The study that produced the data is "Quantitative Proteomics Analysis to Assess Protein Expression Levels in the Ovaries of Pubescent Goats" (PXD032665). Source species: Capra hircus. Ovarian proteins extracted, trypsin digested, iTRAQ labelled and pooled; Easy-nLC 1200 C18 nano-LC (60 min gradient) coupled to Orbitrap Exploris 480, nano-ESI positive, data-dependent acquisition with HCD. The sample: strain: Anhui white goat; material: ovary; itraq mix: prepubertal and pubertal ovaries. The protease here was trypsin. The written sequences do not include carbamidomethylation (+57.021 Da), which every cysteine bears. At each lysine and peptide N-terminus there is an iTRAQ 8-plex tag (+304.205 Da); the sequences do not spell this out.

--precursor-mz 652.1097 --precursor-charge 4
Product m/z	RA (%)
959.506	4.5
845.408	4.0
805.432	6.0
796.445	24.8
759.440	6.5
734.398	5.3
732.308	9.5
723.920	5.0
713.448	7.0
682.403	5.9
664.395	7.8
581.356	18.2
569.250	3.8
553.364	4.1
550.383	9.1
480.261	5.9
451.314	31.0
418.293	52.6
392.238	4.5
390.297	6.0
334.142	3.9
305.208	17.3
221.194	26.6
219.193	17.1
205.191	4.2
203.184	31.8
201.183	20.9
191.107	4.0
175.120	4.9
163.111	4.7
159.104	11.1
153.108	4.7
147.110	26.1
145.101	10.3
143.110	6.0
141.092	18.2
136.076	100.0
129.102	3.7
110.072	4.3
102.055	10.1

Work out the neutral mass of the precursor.
2604.410 Da. Working: subtract the proton mass 1.00728 from the m/z, then multiply by 4.

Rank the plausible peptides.
IYTNYEAGKEDYVK
Confidence: confident

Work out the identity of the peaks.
[(451.31, "y1+"), (550.38, "y2+"), (713.45, "y3+"), (723.92, "y7++"), (759.44, "y8++"), (418.29, "b1+"), (581.36, "b2+"), (682.40, "b3+"), (796.45, "b4+"), (959.51, "b5+"), (664.40, "b3-H2O+"), (390.30, "a1+"), (553.36, "a2+"), (734.40, "GKED internal"), (102.06, "immonium E"), (136.08, "immonium Y"), (305.21, "cleaved tag")]

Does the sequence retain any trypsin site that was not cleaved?
Missed after K9; count 1.

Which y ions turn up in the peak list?
y1, y2, y3, y7 and y8.